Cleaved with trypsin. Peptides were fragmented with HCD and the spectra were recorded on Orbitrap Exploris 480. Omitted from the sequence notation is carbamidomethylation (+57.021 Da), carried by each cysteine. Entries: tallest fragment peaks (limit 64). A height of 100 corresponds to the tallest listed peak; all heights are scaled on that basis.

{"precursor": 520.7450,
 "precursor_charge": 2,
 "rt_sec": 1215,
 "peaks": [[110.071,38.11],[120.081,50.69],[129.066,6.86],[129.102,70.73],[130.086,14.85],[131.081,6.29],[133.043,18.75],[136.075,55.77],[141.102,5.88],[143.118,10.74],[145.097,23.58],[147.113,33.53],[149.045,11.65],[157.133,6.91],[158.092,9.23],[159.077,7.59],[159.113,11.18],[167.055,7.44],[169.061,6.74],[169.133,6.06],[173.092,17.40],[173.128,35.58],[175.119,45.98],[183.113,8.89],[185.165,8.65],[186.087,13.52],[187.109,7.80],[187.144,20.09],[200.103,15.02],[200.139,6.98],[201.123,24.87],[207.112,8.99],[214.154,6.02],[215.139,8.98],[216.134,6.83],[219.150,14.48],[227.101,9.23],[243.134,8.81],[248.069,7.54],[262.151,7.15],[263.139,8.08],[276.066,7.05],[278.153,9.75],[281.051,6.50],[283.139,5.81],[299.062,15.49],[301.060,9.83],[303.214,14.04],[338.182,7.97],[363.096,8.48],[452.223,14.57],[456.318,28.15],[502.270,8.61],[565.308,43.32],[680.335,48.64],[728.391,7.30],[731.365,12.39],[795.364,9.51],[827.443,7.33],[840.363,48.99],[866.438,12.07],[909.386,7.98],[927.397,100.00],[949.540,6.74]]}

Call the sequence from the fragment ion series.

Precursor (2+) at m/z 520.7450: neutral mass 1039.475 Da.

y ions: C-terminus first, starting mass water plus a proton (19.018):
y1 175.119: +156.101 = R
y2 338.182: +163.063 = Y
y3 452.223: +114.041 = N
y4 565.308: +113.085 = L/I
y5 680.335: +115.027 = D
y6 840.363: +160.028 = C(+57.02)
y7 927.397: +87.034 = S
Whole peptide (MH+) minus the last y ion: 113.09 = L/I

So the match is ISCDLNYR, and its mass works out to 1039.476 Da. Telling L from I takes more than these masses.

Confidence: 98%
What each peak is: imm C(cam) at 133.043; imm Y at 136.075; y(1)-NH3 at 158.092; a(2) at 173.128; y(1) at 175.119; b(2)-H2O at 183.113; b(2) at 201.123; y(2) at 338.182; int(SCD) at 363.096; y(3) at 452.223; y(4) at 565.308; y(5) at 680.335; y(6) at 840.363; y(7)-H2O at 909.386; y(7) at 927.397